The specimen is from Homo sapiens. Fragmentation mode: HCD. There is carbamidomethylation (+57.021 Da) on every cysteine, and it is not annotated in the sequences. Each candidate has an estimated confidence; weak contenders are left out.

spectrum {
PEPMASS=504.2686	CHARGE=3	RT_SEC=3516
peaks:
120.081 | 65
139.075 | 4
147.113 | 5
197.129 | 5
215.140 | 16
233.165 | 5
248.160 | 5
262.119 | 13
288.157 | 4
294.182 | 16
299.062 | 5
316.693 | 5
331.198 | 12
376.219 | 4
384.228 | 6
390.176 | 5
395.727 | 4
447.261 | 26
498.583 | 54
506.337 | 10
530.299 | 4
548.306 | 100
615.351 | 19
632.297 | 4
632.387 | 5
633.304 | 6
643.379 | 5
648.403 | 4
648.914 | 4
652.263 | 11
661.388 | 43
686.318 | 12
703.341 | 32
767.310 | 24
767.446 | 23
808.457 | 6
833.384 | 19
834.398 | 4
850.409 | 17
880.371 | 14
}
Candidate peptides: {"FNQLEAFLTAQTK": "confident, 99%"}
PTMs: none
Chemical formula: C69H107N17O21
Monoisotopic mass: 1509.7827 Da
Precursor mass error: +0.8 ppm
Cleavages seen: 9 of 12
Species: Homo sapiens
Fragment matches: 120.081 -> Imm-F, 147.113 -> y1, 197.129 -> int LT-H2O, 215.140 -> int LT, 248.160 -> y2, 262.119 -> b2, 331.198 -> y6++, 376.219 -> y3, 390.176 -> b3, 395.727 -> y7-H2O++, 447.261 -> y4, 530.299 -> y5-H2O, 548.306 -> y5, 643.379 -> y6-H2O, 661.388 -> y6, 686.318 -> b6-NH3, 703.341 -> b6, 808.457 -> y7, 833.384 -> b7-NH3, 850.409 -> b7